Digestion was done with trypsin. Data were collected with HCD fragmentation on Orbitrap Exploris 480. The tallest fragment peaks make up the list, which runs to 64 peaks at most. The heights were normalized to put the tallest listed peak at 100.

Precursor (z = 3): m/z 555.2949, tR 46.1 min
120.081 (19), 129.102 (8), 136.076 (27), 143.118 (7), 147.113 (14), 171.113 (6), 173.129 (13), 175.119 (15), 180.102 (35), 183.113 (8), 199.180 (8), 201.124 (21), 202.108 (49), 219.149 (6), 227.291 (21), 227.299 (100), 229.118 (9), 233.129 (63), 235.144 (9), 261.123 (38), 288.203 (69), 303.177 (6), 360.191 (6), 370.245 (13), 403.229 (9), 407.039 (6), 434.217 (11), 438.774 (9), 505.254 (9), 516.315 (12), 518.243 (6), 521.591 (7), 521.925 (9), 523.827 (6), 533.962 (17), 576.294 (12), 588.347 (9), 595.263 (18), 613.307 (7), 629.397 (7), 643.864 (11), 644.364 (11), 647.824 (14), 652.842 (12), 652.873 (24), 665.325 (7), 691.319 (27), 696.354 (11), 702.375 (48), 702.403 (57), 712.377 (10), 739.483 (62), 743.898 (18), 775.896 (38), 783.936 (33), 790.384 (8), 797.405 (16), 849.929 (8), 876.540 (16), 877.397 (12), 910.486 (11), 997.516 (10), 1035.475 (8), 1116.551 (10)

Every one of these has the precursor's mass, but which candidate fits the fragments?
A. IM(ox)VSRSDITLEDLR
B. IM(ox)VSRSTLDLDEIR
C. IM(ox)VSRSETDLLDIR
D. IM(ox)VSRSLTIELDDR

The peptide is IM(ox)VSRSETDLLDIR (C).

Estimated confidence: secure
Assigned peaks: y1 175.119; a2 233.129; b2 261.123; y2 288.203; b3 360.191; y3 403.229; y4 516.315; b9²⁺ 518.243; prec-CH4SO³⁺ 533.962; y5 629.397; y11²⁺ 652.842; y12²⁺ 702.375; y13-CH4SO²⁺ 743.898; y13²⁺ 775.896; b9 1035.475
Looks chimeric with: DWHGVPGQVDAAMAGR, 3+, precursor 556.26. Ions: y3 303.177; y4 434.217; y5 505.254; y6 576.294; b5 595.263; y7 691.319; y8 790.384; b8 877.397